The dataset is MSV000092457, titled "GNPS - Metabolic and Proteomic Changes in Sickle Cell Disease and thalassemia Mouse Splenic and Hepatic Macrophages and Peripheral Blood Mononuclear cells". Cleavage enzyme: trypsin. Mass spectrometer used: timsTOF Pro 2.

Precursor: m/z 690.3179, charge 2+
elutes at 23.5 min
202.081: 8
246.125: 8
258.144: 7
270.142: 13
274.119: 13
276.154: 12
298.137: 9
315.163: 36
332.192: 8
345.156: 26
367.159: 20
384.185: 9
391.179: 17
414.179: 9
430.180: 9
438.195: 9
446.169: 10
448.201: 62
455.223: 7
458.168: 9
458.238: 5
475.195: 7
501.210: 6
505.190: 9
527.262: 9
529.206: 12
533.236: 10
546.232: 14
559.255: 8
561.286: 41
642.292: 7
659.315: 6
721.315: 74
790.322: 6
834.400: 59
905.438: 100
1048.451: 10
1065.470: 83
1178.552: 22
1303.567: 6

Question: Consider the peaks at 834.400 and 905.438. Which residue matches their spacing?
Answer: A residue mass of 71.037, that of alanine (A), matches the observed gap of 71.038.

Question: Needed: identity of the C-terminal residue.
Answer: Lysine (K)

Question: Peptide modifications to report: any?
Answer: Yes. Reportable: carbamidomethylation on C4 and carbamidomethylation on C7.

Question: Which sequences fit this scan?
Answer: SNLC(cam)ALC(cam)IGDEK
Confidence: 99%

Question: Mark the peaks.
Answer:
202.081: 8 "b2"
246.125: 8 "int LC(cam)-CO"
258.144: 7 "y2-H2O"
270.142: 13 "?"
274.119: 13 "int LC(cam)"
276.154: 12 "y2"
298.137: 9 "b3-NH3"
315.163: 36 "b3"
332.192: 8 "?"
345.156: 26 "int LC(cam)A"
367.159: 20 "?"
384.185: 9 "?"
391.179: 17 "y3"
414.179: 9 "?"
430.180: 9 "?"
438.195: 9 "?"
446.169: 10 "int C(cam)IGD"
448.201: 62 "y4"
455.223: 7 "?"
458.168: 9 "b4-NH3"
458.238: 5 "int LC(cam)AL"
475.195: 7 "b4"
501.210: 6 "?"
505.190: 9 "int C(cam)ALC(cam)"
527.262: 9 "?"
529.206: 12 "b5-NH3"
533.236: 10 "y9²⁺"
546.232: 14 "b5"
559.255: 8 "?"
561.286: 41 "y5"
642.292: 7 "b6-NH3"
659.315: 6 "b6"
721.315: 74 "y6"
790.322: 6 "?"
834.400: 59 "y7"
905.438: 100 "y8"
1048.451: 10 "?"
1065.470: 83 "y9"
1178.552: 22 "y10"
1303.567: 6 "?"

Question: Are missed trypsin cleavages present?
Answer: No, none.

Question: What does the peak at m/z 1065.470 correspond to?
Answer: m/z 1065.470 = y9; the last 9 residues (CALCIGDEK), charge 1+.

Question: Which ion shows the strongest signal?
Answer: The peak at m/z 905.438 comes from y8, that is, the last 8 residues (ALCIGDEK), charge 1+.